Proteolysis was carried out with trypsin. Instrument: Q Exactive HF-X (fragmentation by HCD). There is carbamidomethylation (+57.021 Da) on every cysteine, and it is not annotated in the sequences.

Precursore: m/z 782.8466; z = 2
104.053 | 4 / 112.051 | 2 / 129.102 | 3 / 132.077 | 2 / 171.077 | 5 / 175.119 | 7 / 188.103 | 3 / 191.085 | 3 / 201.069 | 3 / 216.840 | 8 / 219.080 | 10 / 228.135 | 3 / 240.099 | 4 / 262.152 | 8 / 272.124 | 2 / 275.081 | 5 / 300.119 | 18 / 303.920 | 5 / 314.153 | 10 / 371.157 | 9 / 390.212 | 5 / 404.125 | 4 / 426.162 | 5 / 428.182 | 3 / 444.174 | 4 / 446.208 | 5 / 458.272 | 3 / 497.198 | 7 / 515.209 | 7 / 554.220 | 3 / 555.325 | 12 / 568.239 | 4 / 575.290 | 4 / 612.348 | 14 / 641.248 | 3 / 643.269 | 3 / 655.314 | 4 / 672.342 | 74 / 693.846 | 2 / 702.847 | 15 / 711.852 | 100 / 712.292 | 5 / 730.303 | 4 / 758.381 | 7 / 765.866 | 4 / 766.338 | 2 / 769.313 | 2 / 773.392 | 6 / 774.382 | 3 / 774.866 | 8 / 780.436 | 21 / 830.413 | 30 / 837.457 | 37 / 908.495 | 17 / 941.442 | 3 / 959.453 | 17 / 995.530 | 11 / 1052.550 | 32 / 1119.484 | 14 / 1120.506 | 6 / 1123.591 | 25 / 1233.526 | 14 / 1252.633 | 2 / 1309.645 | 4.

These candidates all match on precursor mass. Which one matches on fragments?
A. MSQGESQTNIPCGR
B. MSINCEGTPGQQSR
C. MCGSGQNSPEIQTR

Which one? B, MSINCEGTPGQQSR.

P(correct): 99%
Labelled peaks: imm M = 104.053; y1 = 175.119; a2 = 191.085; b2-H2O = 201.069; b2 = 219.080; y2 = 262.152; b3-H2O = 314.153; y3 = 390.212; internal-NCE = 404.125; b4 = 446.208; y5 = 575.290; y6-NH3 = 655.314; y6 = 672.342; y7 = 773.392; y8 = 830.413; y9-H2O = 941.442; y9 = 959.453; y10 = 1119.484; y11 = 1233.526